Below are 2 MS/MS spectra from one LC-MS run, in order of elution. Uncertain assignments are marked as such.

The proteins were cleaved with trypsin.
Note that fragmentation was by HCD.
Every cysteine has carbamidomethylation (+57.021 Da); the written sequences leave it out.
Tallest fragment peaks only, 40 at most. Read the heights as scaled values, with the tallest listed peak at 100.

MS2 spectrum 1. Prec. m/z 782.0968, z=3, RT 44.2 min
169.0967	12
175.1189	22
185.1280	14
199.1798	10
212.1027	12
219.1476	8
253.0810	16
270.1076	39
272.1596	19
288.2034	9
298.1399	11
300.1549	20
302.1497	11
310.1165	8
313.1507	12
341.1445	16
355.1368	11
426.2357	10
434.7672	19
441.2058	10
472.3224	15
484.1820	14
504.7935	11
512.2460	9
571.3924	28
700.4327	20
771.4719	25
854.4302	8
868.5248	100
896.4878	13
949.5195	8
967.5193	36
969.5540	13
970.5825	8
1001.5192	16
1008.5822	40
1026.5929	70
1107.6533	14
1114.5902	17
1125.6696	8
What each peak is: no assignments
First choice: no confident match

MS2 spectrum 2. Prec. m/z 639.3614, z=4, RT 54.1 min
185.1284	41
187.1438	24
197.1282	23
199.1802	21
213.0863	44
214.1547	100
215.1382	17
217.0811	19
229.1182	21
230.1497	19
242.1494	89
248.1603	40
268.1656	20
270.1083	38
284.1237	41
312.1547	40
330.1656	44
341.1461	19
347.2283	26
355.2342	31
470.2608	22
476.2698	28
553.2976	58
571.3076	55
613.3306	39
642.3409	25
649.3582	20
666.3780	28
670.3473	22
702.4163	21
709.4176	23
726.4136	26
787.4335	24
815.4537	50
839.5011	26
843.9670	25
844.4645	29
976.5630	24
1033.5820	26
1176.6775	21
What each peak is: no assignments
First choice: unidentified